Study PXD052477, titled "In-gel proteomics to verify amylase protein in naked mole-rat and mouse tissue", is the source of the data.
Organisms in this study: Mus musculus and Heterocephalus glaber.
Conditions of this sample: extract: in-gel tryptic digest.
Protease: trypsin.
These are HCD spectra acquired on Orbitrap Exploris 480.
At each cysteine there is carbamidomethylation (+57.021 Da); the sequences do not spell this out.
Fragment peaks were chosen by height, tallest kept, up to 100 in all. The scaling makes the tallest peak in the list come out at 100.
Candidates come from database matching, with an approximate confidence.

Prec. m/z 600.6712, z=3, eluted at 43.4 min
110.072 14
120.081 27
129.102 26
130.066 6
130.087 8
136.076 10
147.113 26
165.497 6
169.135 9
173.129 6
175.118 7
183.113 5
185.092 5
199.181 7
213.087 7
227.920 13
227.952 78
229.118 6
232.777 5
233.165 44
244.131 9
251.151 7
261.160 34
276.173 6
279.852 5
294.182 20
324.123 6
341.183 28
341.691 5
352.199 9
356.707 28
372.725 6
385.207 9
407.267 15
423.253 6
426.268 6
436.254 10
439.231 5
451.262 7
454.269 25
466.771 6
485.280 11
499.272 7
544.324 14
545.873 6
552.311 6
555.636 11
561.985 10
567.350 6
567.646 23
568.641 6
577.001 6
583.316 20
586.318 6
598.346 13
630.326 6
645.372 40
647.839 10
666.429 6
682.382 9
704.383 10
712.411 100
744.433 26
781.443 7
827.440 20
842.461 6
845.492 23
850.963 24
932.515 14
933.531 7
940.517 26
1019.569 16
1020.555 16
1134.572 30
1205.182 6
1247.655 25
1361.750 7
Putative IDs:
1. VPDKLLDSSTVTHLFK: confident, 99%
Mods: none | Elemental formula: C82H134N20O25 | Calculated monoisotopic mass: 1798.9829 Da | Bond coverage: 12 of 15 | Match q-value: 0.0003 | Measured neutral mass: 1798.992 Da | Residues the ladder does not order: P2-L5
Fragment ions:
  110.072 imm. H
  120.081 imm. F
  129.102 y1-H2O
  130.087 y1-NH3
  147.113 y1
  169.135 a2
  276.173 y2-H2O
  294.182 y2
  341.183 int. PDK
  352.199 int. THL
  372.725 y6^2
  407.267 y3
  423.253 y7^2
  439.231 int. TVTH
  454.269 int. PDKL
  466.771 y8^2
  544.324 y4
  567.350 int. PDKLL
  567.646 y15^3
  645.372 y5
  666.429 b6
  682.382 int. PDKLLD
  744.433 y6
  781.443 b7
  827.440 b15^2
  842.461 y15-NH3^2
  845.492 y7
  850.963 y15^2
  932.515 y8
  1019.569 y9
  1134.572 y10
  1247.655 y11